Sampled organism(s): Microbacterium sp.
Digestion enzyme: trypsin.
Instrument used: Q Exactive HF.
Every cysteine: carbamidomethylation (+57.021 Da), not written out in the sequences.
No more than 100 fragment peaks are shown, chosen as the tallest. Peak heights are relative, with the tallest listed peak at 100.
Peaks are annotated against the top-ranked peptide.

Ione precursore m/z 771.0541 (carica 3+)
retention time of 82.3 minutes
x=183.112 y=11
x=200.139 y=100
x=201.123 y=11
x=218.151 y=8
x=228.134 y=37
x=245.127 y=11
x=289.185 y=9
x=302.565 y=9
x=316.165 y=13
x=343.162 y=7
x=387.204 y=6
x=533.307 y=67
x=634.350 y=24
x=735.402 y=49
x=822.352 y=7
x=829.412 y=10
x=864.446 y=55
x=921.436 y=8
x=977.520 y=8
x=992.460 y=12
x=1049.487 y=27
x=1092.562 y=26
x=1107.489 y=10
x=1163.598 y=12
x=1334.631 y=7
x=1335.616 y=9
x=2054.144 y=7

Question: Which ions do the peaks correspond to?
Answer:
| m/z | ion |
|---|---|
| 218.151 | y2+ |
| 289.185 | y3+ |
| 533.307 | y5+ |
| 634.350 | y6+ |
| 735.402 | y7+ |
| 864.446 | y8+ |
| 977.520 | y9+ |
| 1092.562 | y10+ |
| 1163.598 | y11+ |
| 228.134 | b2+ |
| 343.162 | b3+ |
| 829.412 | b8+ |
| 992.460 | b9+ |
| 1049.487 | b10+ |
| 1334.631 | b13+ |
| 201.123 | y2-NH3+ |
| 200.139 | a2+ |
| 245.127 | PF internal |
| 316.165 | PFA internal |
| 387.204 | PFAA internal |

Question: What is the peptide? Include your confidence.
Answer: {"NIDGTKEAYGVADLETTPFAAK": "very strong"}

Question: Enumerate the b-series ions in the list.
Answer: b2, b3, b8, b9, b10 and b13.

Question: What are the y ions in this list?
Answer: y2, y3, y5, y6, y7, y8, y9, y10 and y11.

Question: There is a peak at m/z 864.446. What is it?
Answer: m/z 864.446 represents y8+, namely the last 8 residues (ETTPFAAK), charge 1+.